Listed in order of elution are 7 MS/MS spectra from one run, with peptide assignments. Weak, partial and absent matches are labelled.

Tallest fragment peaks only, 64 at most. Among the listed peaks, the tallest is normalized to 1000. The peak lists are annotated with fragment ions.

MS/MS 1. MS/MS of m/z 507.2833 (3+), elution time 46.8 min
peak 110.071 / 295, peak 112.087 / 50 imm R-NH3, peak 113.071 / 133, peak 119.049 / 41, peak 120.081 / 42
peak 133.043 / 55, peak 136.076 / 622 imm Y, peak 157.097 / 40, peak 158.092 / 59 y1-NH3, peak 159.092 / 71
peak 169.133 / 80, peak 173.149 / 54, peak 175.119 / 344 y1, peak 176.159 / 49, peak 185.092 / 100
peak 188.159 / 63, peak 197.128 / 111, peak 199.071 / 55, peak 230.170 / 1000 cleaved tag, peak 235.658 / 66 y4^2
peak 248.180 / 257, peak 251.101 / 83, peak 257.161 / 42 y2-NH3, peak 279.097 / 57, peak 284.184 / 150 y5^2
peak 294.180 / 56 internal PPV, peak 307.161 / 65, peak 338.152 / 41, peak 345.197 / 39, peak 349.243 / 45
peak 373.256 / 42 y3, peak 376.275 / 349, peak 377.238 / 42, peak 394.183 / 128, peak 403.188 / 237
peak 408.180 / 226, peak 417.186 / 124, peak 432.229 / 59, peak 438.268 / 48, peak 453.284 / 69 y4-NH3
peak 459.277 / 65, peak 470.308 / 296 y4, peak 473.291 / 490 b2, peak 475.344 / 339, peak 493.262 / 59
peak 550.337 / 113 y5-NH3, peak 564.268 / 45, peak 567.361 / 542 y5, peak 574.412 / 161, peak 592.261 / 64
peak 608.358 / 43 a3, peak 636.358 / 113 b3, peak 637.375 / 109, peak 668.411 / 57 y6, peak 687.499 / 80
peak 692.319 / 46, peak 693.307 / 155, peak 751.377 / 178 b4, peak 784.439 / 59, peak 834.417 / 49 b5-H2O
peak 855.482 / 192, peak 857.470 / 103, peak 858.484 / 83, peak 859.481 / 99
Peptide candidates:
* K[TMT6plex]DYDTTPPVVR, probability 0.95
Mass error: +2.3 ppm | Explained intensity: 49% | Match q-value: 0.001 | Order taken from the database: K1-D2

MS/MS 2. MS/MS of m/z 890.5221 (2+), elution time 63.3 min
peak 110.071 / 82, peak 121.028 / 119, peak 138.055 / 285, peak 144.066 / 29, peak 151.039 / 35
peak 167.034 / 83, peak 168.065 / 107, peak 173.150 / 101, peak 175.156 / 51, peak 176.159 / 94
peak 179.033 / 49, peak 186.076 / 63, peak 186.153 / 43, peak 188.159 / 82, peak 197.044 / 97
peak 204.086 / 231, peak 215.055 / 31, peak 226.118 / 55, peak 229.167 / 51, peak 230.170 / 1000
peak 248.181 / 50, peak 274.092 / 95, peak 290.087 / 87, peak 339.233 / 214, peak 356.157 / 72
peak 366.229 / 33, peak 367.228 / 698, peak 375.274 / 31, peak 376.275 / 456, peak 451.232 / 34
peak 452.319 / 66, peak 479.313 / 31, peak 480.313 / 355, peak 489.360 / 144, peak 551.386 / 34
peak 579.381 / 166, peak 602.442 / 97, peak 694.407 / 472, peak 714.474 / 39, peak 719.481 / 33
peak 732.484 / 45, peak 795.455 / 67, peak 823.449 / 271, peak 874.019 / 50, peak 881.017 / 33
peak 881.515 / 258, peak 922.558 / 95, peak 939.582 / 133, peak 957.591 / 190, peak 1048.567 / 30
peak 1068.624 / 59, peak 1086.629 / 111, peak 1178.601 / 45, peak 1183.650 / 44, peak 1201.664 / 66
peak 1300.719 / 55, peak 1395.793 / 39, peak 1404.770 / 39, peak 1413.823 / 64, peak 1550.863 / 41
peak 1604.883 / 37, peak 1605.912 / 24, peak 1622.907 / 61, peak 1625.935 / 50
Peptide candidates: unidentified

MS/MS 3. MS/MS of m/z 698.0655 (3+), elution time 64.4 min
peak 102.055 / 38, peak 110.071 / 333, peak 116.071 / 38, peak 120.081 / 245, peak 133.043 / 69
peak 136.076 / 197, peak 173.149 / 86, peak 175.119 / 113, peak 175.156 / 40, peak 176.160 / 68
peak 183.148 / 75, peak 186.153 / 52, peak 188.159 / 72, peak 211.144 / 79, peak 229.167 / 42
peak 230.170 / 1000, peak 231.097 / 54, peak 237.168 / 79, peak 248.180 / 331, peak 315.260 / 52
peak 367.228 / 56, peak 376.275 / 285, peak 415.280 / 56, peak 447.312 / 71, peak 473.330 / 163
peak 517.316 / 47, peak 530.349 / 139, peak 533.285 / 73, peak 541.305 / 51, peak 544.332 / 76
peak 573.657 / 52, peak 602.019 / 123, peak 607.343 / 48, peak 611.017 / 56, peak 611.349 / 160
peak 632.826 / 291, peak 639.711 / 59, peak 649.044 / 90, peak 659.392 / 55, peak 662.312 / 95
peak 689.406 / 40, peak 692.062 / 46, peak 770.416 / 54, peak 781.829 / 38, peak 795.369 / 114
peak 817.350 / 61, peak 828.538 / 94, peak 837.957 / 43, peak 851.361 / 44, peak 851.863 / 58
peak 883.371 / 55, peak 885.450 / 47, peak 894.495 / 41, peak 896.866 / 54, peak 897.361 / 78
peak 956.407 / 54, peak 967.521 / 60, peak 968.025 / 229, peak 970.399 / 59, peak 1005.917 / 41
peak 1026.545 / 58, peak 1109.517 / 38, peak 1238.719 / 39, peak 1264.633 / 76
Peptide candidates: none found

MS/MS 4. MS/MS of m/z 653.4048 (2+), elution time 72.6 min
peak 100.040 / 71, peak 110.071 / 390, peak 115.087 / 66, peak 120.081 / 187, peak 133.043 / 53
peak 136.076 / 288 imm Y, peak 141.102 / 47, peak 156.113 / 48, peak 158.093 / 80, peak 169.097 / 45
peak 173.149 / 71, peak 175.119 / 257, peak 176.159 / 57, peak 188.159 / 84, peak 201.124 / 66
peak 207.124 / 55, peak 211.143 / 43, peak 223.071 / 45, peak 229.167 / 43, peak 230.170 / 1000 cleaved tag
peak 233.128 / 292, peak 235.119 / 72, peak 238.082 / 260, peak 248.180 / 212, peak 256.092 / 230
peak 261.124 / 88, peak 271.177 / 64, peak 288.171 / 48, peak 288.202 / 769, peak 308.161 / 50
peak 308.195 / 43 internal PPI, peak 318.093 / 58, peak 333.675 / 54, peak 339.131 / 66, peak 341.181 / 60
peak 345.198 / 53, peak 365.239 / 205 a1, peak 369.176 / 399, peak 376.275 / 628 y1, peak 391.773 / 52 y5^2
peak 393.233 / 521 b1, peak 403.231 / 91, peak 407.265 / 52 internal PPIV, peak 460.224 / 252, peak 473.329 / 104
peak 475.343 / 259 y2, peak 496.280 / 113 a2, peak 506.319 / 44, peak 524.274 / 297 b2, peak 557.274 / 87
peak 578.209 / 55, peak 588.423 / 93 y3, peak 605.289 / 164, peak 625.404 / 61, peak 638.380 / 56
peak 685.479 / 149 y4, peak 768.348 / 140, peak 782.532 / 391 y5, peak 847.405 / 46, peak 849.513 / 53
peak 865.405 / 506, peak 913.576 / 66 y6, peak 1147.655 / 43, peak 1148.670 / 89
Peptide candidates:
* [TMT6plex]-YMPPIVK[TMT6plex], probability 0.99
Mass error: +1.4 ppm | Explained intensity: 40% | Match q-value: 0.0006 | Peptide ends: one end was not made by the enzyme | Order taken from the database: none

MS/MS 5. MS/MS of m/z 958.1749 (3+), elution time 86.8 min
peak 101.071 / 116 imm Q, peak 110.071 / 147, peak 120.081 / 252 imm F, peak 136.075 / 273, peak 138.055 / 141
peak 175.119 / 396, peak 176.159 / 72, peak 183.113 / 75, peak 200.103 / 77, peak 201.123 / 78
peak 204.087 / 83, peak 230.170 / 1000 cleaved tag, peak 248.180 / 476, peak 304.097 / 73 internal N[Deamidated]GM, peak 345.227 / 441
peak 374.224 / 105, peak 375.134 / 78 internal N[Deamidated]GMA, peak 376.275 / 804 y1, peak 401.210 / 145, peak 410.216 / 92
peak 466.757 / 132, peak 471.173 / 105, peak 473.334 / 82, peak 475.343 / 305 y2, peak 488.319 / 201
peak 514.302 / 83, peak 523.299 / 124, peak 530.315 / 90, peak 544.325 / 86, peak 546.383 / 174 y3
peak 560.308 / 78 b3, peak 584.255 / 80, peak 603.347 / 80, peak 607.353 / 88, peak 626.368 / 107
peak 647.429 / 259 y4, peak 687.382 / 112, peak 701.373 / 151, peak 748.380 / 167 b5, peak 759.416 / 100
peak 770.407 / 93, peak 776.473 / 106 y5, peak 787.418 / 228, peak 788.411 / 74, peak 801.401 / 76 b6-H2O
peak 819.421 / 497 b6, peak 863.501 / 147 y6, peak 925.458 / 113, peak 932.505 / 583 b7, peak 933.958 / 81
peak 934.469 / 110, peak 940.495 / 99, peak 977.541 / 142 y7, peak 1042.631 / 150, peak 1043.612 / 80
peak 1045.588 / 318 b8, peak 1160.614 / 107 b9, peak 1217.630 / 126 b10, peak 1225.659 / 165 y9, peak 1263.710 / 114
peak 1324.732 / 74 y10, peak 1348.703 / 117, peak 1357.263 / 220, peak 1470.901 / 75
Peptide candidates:
* [TMT6plex]-AMQSTALIN[Deamidated]GMAQVTFNSETAVK[TMT6plex] at M+1, probability 0.90
Explained intensity: 49% | Order taken from the database: A1-Q3, S4-T5, M11-Q13, T15-F16

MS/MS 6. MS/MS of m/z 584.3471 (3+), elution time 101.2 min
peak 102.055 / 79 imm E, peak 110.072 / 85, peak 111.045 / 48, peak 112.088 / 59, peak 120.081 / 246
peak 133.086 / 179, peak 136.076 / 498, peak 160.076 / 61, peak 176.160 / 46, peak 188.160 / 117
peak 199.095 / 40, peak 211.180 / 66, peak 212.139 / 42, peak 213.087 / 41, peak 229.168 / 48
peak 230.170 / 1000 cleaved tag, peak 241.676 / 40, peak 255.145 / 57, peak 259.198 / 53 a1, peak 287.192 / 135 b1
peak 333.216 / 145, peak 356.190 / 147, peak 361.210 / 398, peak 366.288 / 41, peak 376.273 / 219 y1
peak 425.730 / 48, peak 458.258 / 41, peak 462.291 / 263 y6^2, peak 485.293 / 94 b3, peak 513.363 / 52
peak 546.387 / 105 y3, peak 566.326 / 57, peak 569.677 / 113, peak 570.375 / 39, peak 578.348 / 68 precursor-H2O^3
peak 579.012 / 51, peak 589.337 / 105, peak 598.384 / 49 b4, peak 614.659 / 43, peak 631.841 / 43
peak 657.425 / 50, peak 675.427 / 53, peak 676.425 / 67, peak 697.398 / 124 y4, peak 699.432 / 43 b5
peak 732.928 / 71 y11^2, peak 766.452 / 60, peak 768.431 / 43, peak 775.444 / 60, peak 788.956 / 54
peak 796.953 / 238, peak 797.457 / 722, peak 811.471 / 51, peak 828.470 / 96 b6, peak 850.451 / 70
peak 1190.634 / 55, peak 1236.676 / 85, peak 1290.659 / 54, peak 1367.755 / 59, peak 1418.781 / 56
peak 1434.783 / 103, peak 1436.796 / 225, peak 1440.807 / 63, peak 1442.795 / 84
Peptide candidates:
* [TMT6plex]-GPTLTEILEGLK[TMT6plex] plus a sodium ion in place of a proton (+21.982 Da), site not determined, probability 0.90

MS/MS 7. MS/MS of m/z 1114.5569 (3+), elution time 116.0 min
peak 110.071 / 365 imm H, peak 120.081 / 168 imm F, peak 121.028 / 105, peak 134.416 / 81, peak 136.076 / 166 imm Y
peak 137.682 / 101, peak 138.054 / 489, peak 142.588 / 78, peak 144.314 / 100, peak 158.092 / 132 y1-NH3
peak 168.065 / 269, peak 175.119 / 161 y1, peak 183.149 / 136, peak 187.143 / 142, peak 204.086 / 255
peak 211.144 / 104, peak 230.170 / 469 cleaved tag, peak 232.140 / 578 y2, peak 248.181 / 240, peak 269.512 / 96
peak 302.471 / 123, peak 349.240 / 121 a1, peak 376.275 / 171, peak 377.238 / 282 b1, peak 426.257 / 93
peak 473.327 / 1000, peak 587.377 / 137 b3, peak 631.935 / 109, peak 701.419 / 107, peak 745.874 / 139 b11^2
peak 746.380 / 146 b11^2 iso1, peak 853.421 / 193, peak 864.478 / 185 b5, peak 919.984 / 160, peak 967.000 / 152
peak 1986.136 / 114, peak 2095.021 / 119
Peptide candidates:
* [TMT6plex]-FPLYNLGFGHDVDLNFLEVMSLENN[Deamidated]GR at M+1, probability 0.60

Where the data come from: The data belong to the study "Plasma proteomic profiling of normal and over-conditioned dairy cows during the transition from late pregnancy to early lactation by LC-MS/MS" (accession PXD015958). The sample under study is from Bos taurus. The study asks how the plasma proteome of dairy cows changes during the transition from late pregnancy to early lactation, and whether it differs between over-conditioned (high body condition score) and normal cows. Plasma from 5 cows per group at days -49, +7 and +21 relative to calving was measured by TMT 10plex quantitative proteomics, with a pooled internal standard in each plex. Recorded for this sample: strain: Holstein; material: blood plasma. The digesting enzyme was trypsin. Spectrometer: Q Exactive Plus.